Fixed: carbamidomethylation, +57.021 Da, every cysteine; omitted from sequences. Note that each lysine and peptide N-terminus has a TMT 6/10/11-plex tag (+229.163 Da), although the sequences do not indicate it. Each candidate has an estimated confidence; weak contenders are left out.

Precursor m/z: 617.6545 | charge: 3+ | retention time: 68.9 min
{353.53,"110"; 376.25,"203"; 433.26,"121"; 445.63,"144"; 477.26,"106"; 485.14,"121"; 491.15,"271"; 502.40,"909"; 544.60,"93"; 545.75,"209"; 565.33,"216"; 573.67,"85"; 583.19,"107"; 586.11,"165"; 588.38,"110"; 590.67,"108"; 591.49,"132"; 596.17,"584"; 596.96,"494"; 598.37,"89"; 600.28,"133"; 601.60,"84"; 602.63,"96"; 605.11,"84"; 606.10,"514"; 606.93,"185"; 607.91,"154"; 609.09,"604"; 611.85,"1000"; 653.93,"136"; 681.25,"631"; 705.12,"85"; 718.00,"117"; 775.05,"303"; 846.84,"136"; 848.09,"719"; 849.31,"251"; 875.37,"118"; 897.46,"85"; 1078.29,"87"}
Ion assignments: b3 (445.63) | b8^2 (502.40) | y4 (545.75) | precursor-H2O^3 (611.85) | b13^2 (775.05)
Peptide: SGAIM(ox)ANLSDTEIQR (confidence 90%)
Chemical formula: C73[13C]4H132N21[15N]O28S | Calculated monoisotopic mass: 1849.9407 Da | Explained intensity: 26% | Bonds covered: 4 of 14 | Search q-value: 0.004

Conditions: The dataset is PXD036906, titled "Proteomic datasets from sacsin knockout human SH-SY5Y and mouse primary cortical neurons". The biological material was derived from Mus musculus. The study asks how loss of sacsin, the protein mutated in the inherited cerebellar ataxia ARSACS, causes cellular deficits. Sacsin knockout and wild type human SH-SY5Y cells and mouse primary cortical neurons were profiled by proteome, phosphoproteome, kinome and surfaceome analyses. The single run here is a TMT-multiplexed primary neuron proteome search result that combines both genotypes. The digest was prepared with trypsin. Fragmentation used: CID. Low-resolution MS/MS; allow 0.5 m/z on fragment masses.